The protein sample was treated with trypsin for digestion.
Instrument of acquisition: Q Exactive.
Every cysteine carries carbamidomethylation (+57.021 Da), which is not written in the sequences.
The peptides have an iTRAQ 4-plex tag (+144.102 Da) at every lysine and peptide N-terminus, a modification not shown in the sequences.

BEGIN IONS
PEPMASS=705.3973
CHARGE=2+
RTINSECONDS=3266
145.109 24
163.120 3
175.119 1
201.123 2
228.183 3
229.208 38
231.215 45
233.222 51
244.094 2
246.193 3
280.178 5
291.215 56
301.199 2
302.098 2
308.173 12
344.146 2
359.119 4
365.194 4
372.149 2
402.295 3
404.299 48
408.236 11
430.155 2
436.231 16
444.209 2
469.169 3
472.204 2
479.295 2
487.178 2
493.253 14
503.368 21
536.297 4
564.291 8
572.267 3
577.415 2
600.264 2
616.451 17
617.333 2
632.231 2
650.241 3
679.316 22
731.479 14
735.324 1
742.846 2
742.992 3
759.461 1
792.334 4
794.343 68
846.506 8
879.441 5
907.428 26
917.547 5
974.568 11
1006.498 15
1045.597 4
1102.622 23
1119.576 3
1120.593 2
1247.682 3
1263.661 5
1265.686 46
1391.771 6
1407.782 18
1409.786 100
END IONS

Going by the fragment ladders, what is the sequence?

Taking the precursor at m/z 705.3973 with its charge of 2+, we get a neutral mass of 1408.780 Da.

y series | from C-terminus | start H2O + H+ (19.018):
y1 291.215: +272.197 = K(+144.10)
y2 404.299: +113.084 = L/I
y3 503.368: +99.069 = V
y4 616.451: +113.083 = L/I
y5 731.479: +115.028 = D
y6 846.506: +115.027 = D
y7 917.547: +71.041 = A
y8 974.568: +57.021 = G
y9 1045.597: +71.029 = A
y10 1102.622: +57.025 = G
What is left from the last y ion to MH+: 307.17 = Y with the terminal +144.10

The b-ion series, read from the N-terminus, with a start of 1.007 (one proton):
b1 308.173: +307.166 = Y with the terminal +144.10
b2 365.194: +57.021 = G
b3 436.231: +71.037 = A
b4 493.253: +57.022 = G
b5 564.291: +71.038 = A
b6 679.316: +115.025 = D
b7 794.343: +115.027 = D
b8 907.428: +113.085 = L/I
b9 1006.498: +99.070 = V
b10 1119.576: +113.078 = L/I
Between the last b ion and the whole peptide (MH+ - H2O): 272.20 = K(+144.10)

The matched peptide is YGAGADDIVLK, calculated mass 1408.781 Da. These steps cannot tell L from I.

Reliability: 0.99
Interpreted peaks:
intact tag 145.109
int(GAD) 244.094
a1 280.178
y1 291.215
int(ADD) 302.098
b1 308.173
int(DDI) 344.146
int(GADD) 359.119
b2 365.194
y2 404.299
a3 408.236
b3 436.231
b4 493.253
y3 503.368
a5 536.297
b5 564.291
y4 616.451
b6 679.316
y5 731.479
b7 794.343
y6 846.506
b8 907.428
y7 917.547
y8 974.568
b9 1006.498
y9 1045.597
y10 1102.622
b10 1119.576
precursor 1409.786